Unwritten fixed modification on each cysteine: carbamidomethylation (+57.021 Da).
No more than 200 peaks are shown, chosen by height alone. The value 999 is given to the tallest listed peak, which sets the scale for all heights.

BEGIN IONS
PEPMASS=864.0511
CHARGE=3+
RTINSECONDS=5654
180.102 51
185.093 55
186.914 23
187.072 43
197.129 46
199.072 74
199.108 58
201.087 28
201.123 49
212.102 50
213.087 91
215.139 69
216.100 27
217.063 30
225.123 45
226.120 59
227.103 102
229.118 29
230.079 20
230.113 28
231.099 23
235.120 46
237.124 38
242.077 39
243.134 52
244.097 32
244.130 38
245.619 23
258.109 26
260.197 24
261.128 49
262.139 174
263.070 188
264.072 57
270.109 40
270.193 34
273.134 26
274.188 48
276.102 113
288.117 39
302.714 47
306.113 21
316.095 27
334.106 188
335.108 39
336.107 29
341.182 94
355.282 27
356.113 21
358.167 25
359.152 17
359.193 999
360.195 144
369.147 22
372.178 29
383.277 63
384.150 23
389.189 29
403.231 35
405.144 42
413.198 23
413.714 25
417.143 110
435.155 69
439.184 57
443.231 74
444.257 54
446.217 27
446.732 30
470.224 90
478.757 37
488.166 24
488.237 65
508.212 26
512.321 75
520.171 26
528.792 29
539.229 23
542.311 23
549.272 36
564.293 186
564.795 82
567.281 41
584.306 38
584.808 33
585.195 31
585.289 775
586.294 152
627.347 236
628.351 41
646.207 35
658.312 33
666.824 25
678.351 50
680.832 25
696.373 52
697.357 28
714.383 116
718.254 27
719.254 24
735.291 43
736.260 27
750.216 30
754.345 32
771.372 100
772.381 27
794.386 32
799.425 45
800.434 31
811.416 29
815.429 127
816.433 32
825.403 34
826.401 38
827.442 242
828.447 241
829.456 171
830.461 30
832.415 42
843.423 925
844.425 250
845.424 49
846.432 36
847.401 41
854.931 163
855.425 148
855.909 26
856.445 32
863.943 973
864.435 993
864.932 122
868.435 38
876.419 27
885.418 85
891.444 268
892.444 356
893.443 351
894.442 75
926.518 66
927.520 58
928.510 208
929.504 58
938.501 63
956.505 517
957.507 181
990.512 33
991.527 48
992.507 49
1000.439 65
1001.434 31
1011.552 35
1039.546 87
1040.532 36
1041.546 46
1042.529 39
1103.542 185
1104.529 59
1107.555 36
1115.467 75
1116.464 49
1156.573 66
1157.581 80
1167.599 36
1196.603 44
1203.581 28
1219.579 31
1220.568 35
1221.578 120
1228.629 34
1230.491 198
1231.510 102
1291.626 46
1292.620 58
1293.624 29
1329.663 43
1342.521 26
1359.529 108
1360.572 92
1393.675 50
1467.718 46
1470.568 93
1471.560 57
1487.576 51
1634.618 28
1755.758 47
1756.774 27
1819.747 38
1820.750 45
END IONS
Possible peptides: {"RIIEDSEIM[+15.9949]QEDDDNWPEPDK": "almost certain, 99%"}
Elemental formula: C108H164N28O44S
Error: +5.3 ppm
Bond coverage: 18 of 20
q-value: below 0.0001
From protein: Protein mago nashi homolog (mag-1, P49029)
Taxon: Caenorhabditis elegans
Neutral mass: 2589.131 Da
Assigned peaks:
262.139 y2
359.193 y3
180.102 y3++
488.237 y4
585.289 y5
771.372 y6
885.418 y7
1000.439 y8
1115.467 y9
1230.491 y10
1359.529 y11
1634.618 y13
270.193 b2
383.277 b3
512.321 b4
627.347 b5
714.383 b6
843.423 b7
956.505 b8
478.757 b8++
1103.542 b9
680.832 b11++
1819.747 b15
244.130 y2-H2O
341.182 y3-H2O
470.224 y4-H2O
567.281 y5-H2O
754.345 y6-NH3
1342.521 y11-NH3
1470.568 y12-NH3
735.291 y12-H2O++
696.373 b6-H2O
697.357 b6-NH3
825.403 b7-H2O
826.401 b7-NH3
938.501 b8-H2O
1039.546 b9-CH4SO
1167.599 b10-CH4SO
355.282 a3
815.429 a7
928.510 a8
185.093 internal PD-CO
199.108 internal PE-CO
213.087 internal PD
215.139 internal IE-CO
225.123 internal IE-H2O
227.103 internal PE
230.079 internal DN
230.113 internal QE-CO
243.134 internal IE
258.109 internal QE
261.128 internal IM[+15.9949]
276.102 internal M[+15.9949]Q
389.189 internal IM[+15.9949]Q
405.144 internal M[+15.9949]QE
439.184 internal PEPD
488.166 internal QEDD
520.171 internal M[+15.9949]QED
360.195 y3 isotope
586.294 y5 isotope
628.351 b5 isotope
772.381 y6 isotope
816.433 a7 isotope
844.425 b7 isotope
845.424 b7 2nd isotope
846.432 b7 3rd isotope
957.507 b8 isotope
1001.434 y8 isotope
1116.464 y9 isotope
1471.560 y12-NH3 isotope
1820.750 b15 isotope
Likely co-fragmented peptide: M[+15.9949]DATANDVPPM[+15.9949]FEVR, charge 2, m/z 862.89; its peaks: b2 263.070, y2 274.188, b3 334.106, y3 403.231, b4 435.155, y6 794.386, y7 891.444, y8 990.512, y10 1219.579

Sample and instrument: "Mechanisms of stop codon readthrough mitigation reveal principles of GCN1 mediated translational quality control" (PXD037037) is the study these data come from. Species listed for the study: Caenorhabditis elegans and Homo sapiens. Proteins were digested with trypsin. For these measurements the instrument was Q Exactive HF and fragmentation was done by HCD.